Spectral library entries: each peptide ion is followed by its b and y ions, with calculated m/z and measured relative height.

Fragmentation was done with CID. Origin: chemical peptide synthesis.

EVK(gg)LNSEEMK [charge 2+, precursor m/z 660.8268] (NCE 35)
278.153[18] <y2>; 393.211[1] <b6++>; 407.196[9] <y3>; 425.702[2] <y7++>; 457.733[5] <b7++>; 471.256[23] <b3>; 536.238[44] <y4>; 546.771[100] <y8++>; 584.340[4] <b4>; 587.774[1] <b9++>
596.306[10] <y9++>; 623.271[58] <y5>; 698.383[2] <b5>; 737.313[65] <y6>; 850.398[78] <y7>; 914.458[4] <b7>; 1043.500[5] <b8>; 1092.535[10] <y8>; 1174.541[4] <b9>

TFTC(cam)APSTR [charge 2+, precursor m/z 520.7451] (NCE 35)
175.119[4] <y1>; 249.123[29] <b2>; 350.171[12] <b3>; 363.199[3] <y3>; 396.687[77] <y7++>; 460.251[52] <y4>; 470.221[3] <y8++>; 510.202[8] <b4>; 531.289[24] <y5>; 581.239[17] <b5>
678.292[1] <b6>; 691.319[33] <y6>; 792.367[100] <y7>; 866.371[17] <b8>

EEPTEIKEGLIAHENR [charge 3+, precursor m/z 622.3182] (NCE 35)
259.092[4] <b2>; 278.135[6] <y4++>; 289.162[9] <y2>; 313.654[6] <y5++>; 370.196[6] <y6++>; 418.204[6] <y3>; 455.249[9] <y8++>; 519.770[2] <y9++>; 555.263[19] <y4>; 563.785[4] <b10++>
583.817[19] <y10++>; 586.235[2] <b5>; 626.300[6] <y5>; 640.359[21] <y11++>; 699.320[2] <b6>; 704.881[2] <y12++>; 739.385[4] <y6>; 755.405[9] <y13++>; 788.896[6] <b14++>; 803.931[100] <y14++>
868.452[2] <y15++>

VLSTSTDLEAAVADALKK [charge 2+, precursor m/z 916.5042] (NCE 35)
275.208[3] <y2>; 300.192[2] <b3>; 388.292[4] <y3>; 401.239[2] <b4>; 459.329[26] <y4>; 488.271[2] <b5>; 508.293[1] <y10++>; 564.835[1] <y11++>; 574.356[17] <y5>; 589.319[1] <b6>
622.348[3] <y12++>; 645.393[43] <y6>; 672.872[4] <y13++>; 704.346[13] <b7>; 716.388[16] <y14++>; 744.461[37] <y7>; 766.912[10] <y15++>; 810.428[100] <y16++>; 815.499[40] <y8>; 817.430[11] <b8>
843.451[3] <b17++>; 866.970[10] <y17++>; 886.536[69] <y9>; 946.473[6] <b9>; 1015.578[53] <y10>; 1017.510[18] <b10>; 1088.547[9] <b11>; 1128.662[46] <y11>; 1187.615[9] <b12>; 1243.689[30] <y12>
1258.652[3] <b13>; 1344.737[25] <y13>; 1373.679[5] <b14>; 1431.769[18] <y14>; 1444.717[2] <b15>; 1532.817[4] <y15>; 1557.801[3] <b16>; 1619.849[10] <y16>

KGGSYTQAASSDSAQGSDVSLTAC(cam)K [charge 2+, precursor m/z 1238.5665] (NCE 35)
378.181[7] <y3>; 479.228[26] <y4>; 493.241[5] <b5>; 577.260[3] <b12++>; 592.312[15] <y5>; 594.288[11] <b6>; 662.314[2] <y13++>; 679.344[46] <y6>; 722.347[15] <b7>; 748.834[2] <b16++>
778.413[58] <y7>; 792.350[1] <b17++>; 793.384[18] <b8>; 806.860[3] <y16++>; 849.864[2] <b18++>; 864.421[35] <b9>; 877.897[2] <y18++>; 893.440[18] <y8>; 899.398[3] <b19++>; 941.926[1] <y19++>
942.914[2] <b20++>; 951.453[18] <b10>; 980.472[14] <y9>; 992.450[2] <y20++>; 999.456[2] <b21++>; 1037.493[56] <y10>; 1038.485[27] <b11>; 1049.980[1] <b22++>; 1073.981[2] <y21++>; 1085.498[2] <b23++>
1117.498[4] <y22++>; 1146.008[3] <y23++>; 1153.512[100] <b12>; 1165.552[29] <y11>; 1174.519[24] <y24++>; 1240.544[1] <b13>; 1311.581[21] <b14>; 1323.621[93] <y13>; 1438.648[20] <y14>; 1439.640[39] <b15>
1496.661[7] <b16>; 1525.680[28] <y15>; 1583.693[9] <b17>; 1612.712[55] <y16>; 1683.749[36] <y17>; 1698.720[41] <b18>; 1754.786[32] <y18>; 1797.789[24] <b19>; 1882.845[4] <y19>; 1884.821[6] <b20>
1983.892[8] <y20>; 1997.905[13] <b21>

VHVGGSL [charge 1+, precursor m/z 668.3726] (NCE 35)
219.134[3] <y2>; 237.135[46] <b2>; 276.155[5] <y3>; 333.177[2] <y4>; 336.203[80] <b3>; 393.224[16] <b4>; 432.245[100] <y5>; 450.246[33] <b5>; 537.278[62] <b6>; 569.304[27] <y6>

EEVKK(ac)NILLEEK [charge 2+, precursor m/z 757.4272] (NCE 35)
259.092[5] <b2>; 276.155[12] <y2>; 358.161[3] <b3>; 385.706[1] <b6++>; 405.198[11] <y3>; 429.750[2] <y7++>; 486.256[3] <b4>; 514.803[2] <y8++>; 518.282[22] <y4>; 555.332[3] <b9++>
578.850[27] <y9++>; 619.853[10] <b10++>; 628.385[100] <y10++>; 631.366[20] <y5>; 656.361[11] <b5>; 684.374[12] <b11++>; 692.906[10] <y11++>; 744.450[10] <y6>; 770.404[2] <b6>; 858.493[37] <y7>
883.488[8] <b7>; 996.572[12] <b8>; 1028.599[53] <y8>; 1109.656[18] <b9>; 1156.694[16] <y9>; 1238.699[20] <b10>; 1255.762[5] <y10>; 1367.742[11] <b11>; 1384.805[2] <y11>

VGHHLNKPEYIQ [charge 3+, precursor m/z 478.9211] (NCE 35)
147.076[4] <y1>; 260.160[1] <y2>; 393.722[1] <b7++>; 431.215[1] <b4>; 506.770[1] <b9++>; 571.304[2] <y9++>; 588.301[12] <b10++>; 639.833[2] <y10++>; 644.844[100] <b11++>; 658.342[1] <b6>
668.344[4] <y11++>